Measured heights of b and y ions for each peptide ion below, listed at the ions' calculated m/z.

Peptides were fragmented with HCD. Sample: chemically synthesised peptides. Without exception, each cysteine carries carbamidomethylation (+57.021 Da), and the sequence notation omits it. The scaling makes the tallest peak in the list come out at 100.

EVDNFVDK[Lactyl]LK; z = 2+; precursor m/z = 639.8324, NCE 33
147.113 19 y1
229.118 17 b2
260.197 22 y2
344.145 5 b3
458.188 2 b4
460.313 38 y3
575.311 1 y9++
575.340 100 y4
605.257 4 b5
674.408 96 y5
821.477 46 y6
935.520 25 y7
1050.547 73 y8
1149.615 2 y9

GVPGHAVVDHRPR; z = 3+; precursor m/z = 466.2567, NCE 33
157.097 3 b2
175.119 3 y1
272.172 9 y2
283.169 100 y4++
439.751 5 y7++
475.270 14 y8++
543.799 5 y9++
563.299 3 b11++
565.332 13 y4
572.310 10 y10++
611.826 6 b12++
620.837 18 y11++

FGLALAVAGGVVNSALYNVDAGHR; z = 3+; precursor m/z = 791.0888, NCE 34
175.119 100 y1
205.097 27 b2
312.178 10 y2
318.181 55 b3
369.199 16 y3
389.218 39 b4
440.236 64 y4
466.223 4 y8++
502.302 6 b5
522.765 3 y9++
555.263 41 y5
573.340 10 b6
654.332 19 y6
658.821 4 y12++
672.408 6 b7
768.375 63 y7
814.911 4 y16++
850.429 8 y17++
899.963 4 y18++
931.438 96 y8
1044.522 78 y9
1115.559 48 y10
1202.591 52 y11
1316.634 79 y12
1415.703 55 y13
1514.771 5 y14
1571.792 7 y15
1628.814 10 y16
1699.851 6 y17

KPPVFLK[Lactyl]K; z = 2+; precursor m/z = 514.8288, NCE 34
147.113 30 y1
226.155 14 b2
347.229 20 y2
402.255 26 y6++
450.781 97 y7++
460.313 10 y3
607.381 21 y4
682.429 5 b6
706.450 8 y5
803.503 100 y6
882.545 7 b7
900.555 43 y7

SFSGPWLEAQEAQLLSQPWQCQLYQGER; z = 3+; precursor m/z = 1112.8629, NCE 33
175.119 19 y1
181.095 1 y3++
235.108 6 b2
304.162 2 y2
322.140 3 b3
361.183 25 y3
379.161 1 b4
447.227 1 y7++
476.214 2 b5
489.242 21 y4
591.272 1 y9++
652.305 37 y5
662.293 5 b6
684.312 2 y10++
732.838 27 y11++
765.389 16 y6
775.377 12 b7
893.448 14 y7
904.420 8 b8
975.457 5 b9
1017.497 1 y16++
1053.478 46 y8
1103.516 7 b10
1181.537 31 y9
1232.558 8 b11
1303.595 7 b12
1367.616 15 y10
1431.654 8 b13
1464.669 100 y11
1544.738 3 b14
1592.727 7 y12
1657.822 1 b15
1679.760 15 y13
1792.844 4 y14